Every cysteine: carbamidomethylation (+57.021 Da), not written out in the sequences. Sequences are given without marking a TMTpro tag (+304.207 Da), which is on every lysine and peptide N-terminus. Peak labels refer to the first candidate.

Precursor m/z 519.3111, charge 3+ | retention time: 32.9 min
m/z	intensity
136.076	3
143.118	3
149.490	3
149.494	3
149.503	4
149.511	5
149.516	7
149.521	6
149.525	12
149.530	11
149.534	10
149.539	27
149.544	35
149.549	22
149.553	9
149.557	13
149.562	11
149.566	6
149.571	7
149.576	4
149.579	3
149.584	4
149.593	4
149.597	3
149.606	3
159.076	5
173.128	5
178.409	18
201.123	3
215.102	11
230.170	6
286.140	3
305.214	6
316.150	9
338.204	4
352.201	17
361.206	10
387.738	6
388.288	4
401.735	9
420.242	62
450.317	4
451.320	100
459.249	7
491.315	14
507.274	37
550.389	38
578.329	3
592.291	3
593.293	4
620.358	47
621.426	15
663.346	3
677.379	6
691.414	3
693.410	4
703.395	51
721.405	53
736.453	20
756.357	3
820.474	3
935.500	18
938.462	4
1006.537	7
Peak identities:
451.32	y1+ +K
550.39	y2+ +V
621.43	y3+ +A
736.45	y4+ +D
507.27	b2+ +SD
620.36	b3+ +L
721.41	b4+ +T
820.47	b5+ +V
935.50	b6+ +D
1006.54	b7+ +A
703.40	b4-H2O+
693.41	a4+
173.13	int TV-CO
201.12	int TV
215.10	int VD
286.14	int VDA
316.15	int TVD
305.21	whole tag
ID: SDLTVDAVK (0.98)
Modified residues: only the fixed ones
Monoisotopic mass: 1554.9114 Da
Error: +0.0 ppm
Intensity explained: 51%
Bonds covered: 7 of 8
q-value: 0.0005
Residues whose order the peaks leave open: S1-D2

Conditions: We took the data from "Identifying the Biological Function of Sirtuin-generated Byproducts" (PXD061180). The biological material was derived from Homo sapiens. Conditions of this sample: strain: HCT116; material: cell lysate; extract: soluble fraction after 48-58 °C heat gradient; multiplexed treatments: water control, O-acetyl-ADP-ribose, ADP-ribose, nicotinamide, NAD, AMP (1 mM each). Protease for the digest: trypsin. Peptides were fragmented with HCD and the spectra were recorded on Orbitrap Fusion Lumos.